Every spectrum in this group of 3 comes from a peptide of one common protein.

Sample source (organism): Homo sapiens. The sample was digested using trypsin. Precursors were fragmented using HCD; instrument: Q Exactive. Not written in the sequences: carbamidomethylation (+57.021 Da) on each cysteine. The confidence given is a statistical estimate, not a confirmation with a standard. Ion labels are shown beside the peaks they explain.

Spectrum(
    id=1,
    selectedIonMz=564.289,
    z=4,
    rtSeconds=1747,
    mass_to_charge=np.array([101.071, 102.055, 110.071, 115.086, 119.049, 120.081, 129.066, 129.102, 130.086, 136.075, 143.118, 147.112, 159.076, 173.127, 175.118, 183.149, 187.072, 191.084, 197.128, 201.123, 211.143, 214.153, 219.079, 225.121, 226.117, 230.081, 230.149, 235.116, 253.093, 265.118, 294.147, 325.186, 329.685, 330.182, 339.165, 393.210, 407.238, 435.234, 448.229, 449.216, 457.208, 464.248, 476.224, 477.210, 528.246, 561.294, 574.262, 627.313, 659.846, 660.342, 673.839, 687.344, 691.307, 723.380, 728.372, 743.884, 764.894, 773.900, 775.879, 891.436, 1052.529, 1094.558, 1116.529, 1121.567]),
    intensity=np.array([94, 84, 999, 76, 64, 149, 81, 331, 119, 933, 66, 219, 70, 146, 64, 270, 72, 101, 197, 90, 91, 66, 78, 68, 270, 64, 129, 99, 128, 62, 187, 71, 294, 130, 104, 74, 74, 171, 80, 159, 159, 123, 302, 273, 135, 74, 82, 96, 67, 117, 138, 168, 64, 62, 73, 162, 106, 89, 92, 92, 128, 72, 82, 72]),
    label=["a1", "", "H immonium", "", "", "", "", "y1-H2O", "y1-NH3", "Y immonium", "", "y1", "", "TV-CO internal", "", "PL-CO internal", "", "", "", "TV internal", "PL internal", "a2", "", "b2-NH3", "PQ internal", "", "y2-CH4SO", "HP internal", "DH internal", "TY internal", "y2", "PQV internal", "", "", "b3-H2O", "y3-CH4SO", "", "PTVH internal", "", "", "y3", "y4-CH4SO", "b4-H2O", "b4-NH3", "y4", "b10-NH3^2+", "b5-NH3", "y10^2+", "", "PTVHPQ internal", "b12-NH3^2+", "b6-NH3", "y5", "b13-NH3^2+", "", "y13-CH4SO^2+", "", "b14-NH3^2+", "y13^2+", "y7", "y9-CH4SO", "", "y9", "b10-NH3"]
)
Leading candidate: QLDHPLPTVHPQVTYAYM(+15.99)K
How sure: 0.99

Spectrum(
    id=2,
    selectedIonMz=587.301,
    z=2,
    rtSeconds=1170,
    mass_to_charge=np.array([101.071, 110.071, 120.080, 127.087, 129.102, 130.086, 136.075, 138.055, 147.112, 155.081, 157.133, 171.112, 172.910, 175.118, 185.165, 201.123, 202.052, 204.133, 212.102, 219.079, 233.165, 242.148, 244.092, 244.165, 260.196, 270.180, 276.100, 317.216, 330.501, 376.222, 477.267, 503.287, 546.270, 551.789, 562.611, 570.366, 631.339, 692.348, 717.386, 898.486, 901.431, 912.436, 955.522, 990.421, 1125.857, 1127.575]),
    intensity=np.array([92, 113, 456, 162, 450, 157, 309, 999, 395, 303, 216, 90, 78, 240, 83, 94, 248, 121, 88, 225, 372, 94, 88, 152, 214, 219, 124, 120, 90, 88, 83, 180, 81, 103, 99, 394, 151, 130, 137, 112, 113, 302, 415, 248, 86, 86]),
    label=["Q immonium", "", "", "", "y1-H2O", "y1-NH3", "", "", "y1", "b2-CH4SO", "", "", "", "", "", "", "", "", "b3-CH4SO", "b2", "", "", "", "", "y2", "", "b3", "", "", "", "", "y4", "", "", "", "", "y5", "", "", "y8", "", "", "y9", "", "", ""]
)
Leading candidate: AM(+15.99)GPGIQQDIK
How sure: 0.99

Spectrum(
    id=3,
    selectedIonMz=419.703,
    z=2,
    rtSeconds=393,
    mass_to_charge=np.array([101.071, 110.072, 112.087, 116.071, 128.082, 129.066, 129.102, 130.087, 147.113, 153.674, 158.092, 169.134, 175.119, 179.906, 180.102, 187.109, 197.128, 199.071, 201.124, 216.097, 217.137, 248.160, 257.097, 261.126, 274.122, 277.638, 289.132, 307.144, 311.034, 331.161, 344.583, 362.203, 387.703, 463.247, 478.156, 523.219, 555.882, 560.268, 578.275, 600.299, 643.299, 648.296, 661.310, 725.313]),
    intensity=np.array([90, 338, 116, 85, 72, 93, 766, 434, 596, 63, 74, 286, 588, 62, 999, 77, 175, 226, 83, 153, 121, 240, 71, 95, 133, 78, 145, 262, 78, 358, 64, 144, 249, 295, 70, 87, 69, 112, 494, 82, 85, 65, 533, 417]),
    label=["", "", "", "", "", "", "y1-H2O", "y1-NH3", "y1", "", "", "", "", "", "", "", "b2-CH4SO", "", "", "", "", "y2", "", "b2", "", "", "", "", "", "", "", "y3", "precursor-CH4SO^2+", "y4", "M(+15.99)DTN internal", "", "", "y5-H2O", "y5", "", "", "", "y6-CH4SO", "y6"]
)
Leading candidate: LM(+15.99)DTNTK
How sure: 0.99

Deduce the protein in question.
Serine/threonine-protein kinase mTOR (MTOR, P42345).